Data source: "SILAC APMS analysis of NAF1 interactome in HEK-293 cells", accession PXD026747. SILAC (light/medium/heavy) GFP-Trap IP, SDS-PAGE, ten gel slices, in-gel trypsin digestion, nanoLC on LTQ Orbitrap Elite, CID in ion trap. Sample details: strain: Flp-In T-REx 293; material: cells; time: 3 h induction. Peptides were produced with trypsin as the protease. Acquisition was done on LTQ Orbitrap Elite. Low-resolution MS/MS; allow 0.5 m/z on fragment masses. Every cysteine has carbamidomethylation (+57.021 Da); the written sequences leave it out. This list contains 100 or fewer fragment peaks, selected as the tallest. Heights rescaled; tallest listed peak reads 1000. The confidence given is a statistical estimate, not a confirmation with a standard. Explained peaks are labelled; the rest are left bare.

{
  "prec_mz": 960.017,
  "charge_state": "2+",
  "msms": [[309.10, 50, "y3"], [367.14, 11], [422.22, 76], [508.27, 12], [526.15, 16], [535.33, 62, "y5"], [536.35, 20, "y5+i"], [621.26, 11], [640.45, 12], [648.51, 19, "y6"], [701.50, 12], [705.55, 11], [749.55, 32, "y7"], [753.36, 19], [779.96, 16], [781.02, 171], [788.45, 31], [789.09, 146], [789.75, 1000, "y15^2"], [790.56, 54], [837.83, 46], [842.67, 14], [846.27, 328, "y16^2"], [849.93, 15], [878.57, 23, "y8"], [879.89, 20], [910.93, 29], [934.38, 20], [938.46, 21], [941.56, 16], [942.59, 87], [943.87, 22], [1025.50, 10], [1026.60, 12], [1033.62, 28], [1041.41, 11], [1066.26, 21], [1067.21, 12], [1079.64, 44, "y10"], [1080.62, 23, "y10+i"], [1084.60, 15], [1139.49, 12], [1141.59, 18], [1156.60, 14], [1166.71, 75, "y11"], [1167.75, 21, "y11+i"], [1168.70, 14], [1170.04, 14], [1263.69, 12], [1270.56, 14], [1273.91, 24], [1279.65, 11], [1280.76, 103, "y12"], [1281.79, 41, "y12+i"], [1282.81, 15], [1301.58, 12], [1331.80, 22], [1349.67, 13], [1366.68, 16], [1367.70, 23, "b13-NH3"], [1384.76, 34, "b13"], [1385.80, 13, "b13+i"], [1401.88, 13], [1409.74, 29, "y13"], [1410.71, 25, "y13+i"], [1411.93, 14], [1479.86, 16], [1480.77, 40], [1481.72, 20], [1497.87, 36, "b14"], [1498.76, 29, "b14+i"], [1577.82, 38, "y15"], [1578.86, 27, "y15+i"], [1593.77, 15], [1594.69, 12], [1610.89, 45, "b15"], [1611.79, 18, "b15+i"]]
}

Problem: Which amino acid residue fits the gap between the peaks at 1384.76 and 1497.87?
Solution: Observed 113.11, residue mass 113.08, matched to leucine or isoleucine (L/I).

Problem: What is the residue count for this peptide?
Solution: It has 18 residues.

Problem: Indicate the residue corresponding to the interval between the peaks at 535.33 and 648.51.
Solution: Between the peaks lies a gap of 113.18, matching leucine or isoleucine (L/I), for which the residue mass is 113.08.

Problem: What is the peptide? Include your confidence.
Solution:
#1 IDLPAENSNSETIIITGK[Label:2H(4)], 99%

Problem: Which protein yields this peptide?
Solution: Vigilin (HDLBP, Q00341), residues 615 to 632.

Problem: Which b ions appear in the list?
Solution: b13, b14 and b15.

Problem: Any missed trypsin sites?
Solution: No missed sites.

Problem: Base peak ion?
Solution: You are looking at y15^2 at m/z 789.75, which corresponds to the last 15 residues (PAENSNSETIIITGK), charge 2+.